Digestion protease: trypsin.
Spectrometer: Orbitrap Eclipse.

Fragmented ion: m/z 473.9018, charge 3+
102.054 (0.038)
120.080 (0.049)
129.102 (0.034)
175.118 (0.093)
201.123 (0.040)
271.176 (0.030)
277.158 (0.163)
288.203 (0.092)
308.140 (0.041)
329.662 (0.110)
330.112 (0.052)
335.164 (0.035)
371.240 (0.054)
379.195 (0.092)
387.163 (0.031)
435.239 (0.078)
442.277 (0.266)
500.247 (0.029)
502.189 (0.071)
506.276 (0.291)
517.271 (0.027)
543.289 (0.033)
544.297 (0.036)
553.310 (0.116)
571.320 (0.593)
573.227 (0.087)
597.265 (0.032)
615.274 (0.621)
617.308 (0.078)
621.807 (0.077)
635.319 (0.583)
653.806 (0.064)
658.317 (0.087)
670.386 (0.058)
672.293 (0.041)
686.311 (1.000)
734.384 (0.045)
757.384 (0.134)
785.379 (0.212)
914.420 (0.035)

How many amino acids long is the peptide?
12 residues long.

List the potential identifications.
IDRDDAVEAM[+15.9949]LR, 0.99

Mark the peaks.
102.054 is imm. E, 175.118 is y_1, 201.123 is a_2, 271.176 is y_2-NH3, 288.203 is y_2, 308.140 is b_5 2+, 371.240 is y_3-CH4SO, 387.163 is int(DRD), 435.239 is y_3, 442.277 is y_4-CH4SO, 500.247 is b_4, 502.189 is int(DRDD), 506.276 is y_4, 571.320 is y_5-CH4SO, 597.265 is b_5-H2O, 615.274 is b_5, 617.308 is y_5-H2O, 621.807 is y_11-CH4SO 2+, 635.319 is y_5, 653.806 is y_11 2+, 658.317 is a_6, 670.386 is y_6-CH4SO, 686.311 is b_6, 734.384 is y_6, 757.384 is a_7, 785.379 is b_7, 914.420 is b_8